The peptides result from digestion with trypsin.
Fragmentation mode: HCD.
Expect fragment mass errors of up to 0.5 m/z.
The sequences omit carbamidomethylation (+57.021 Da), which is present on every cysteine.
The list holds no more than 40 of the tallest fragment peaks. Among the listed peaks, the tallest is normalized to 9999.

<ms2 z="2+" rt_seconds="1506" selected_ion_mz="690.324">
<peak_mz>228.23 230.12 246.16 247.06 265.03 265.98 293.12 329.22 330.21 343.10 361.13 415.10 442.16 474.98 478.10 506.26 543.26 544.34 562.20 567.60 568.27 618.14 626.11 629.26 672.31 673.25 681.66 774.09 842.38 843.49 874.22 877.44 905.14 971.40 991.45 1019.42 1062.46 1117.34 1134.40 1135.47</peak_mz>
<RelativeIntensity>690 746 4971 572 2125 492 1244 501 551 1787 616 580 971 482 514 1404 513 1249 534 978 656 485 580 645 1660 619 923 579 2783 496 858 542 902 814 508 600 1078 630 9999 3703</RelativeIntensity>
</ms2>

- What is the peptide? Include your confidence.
  1. YEGRPNGMNDVK: secure

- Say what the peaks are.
  y2-H2O (228.23) | y2 (246.16) | a2 (265.03) | b2 (293.12) | y3-H2O (343.10) | y3 (361.13) | b4 (506.26) | y10++ (544.34) | b10++ (567.60) | y8 (874.22) | a8 (877.44) | a9 (991.45) | b9 (1019.42) | b10-NH3 (1117.34) | b10 (1134.40) | b10 13C (1135.47)

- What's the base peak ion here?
  m/z 1134.40 is assigned as b10, that is, the first 10 residues (YEGRPNGMND), charge 1+.

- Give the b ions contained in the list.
  b2, b4, b9 and b10.